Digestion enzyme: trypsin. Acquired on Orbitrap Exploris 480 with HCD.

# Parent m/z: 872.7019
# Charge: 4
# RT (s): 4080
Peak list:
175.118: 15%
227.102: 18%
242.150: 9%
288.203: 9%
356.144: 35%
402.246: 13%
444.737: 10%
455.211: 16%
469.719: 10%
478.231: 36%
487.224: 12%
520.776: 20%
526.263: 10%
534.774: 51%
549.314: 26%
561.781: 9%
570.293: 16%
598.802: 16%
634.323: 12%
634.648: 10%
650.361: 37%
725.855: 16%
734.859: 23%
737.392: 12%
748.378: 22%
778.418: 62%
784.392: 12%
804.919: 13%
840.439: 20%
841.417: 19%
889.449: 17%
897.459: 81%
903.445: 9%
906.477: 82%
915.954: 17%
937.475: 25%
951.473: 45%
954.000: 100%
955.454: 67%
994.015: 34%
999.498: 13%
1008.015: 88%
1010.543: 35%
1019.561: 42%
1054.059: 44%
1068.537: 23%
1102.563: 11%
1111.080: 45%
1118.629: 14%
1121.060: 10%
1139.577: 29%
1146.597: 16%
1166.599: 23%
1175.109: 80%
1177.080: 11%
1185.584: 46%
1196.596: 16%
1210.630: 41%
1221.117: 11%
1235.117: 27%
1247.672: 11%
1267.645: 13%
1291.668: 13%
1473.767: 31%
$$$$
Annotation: no ion series assigned
Candidates, best first: unassigned
Measured neutral mass: 3486.778 Da